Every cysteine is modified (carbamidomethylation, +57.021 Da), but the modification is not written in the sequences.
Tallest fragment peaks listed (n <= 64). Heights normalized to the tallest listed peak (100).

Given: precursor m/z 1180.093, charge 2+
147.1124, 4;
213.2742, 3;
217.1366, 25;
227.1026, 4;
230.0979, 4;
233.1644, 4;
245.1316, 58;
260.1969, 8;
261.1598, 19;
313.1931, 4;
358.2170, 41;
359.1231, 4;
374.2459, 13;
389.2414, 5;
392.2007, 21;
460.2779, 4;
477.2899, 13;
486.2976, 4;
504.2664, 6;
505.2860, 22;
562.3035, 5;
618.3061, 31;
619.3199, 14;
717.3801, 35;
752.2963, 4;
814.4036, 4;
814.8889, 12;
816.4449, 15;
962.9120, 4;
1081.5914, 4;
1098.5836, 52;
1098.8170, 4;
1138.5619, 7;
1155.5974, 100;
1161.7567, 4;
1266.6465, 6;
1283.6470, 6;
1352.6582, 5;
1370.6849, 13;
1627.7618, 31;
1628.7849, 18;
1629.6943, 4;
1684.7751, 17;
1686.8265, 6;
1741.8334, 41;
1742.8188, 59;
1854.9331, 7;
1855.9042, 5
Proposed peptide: IMLFLGGPCSQGPGQVVNDELK
Conf.: almost certain
Monoisotopic mass: 2358.1712 Da
Cleavages seen: 17 of 21
Measured neutral mass: 2358.171 Da
Residues the ladder does not order: I1-M2, P8-C9, P13-Q15
Assignments:
147.1124: y1
260.1969: y2
389.2414: y3
504.2664: y4
618.3061: y5
717.3801: y6
816.4449: y7
1098.5836: y10
1155.5974: y11
1283.6470: y12
1370.6849: y13
1627.7618: y15
814.4036: y15^2+
1684.7751: y16
1741.8334: y17
1854.9331: y18
245.1316: b2
358.2170: b3
505.2860: b4
1855.9042: b18
1138.5619: y11-17
1266.6465: y12-17
1352.6582: y13-18
217.1366: a2
477.2899: a4
233.1644: LF-28 internal
261.1598: LF internal
374.2459: LFL internal
392.2007: MLF internal

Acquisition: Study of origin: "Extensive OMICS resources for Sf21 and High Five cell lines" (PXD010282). The study's record names Spodoptera frugiperda and Trichoplusia ni. Sample details: strain: High Five; material: cells; extract: tryptic peptides, high pH reversed-phase prefractionated; method: MaxQuant Andromeda peak list, HCD FTMS. Enzyme: trypsin. Fragment m/z values are singly charged equivalents where a charge could be assigned, and as recorded otherwise.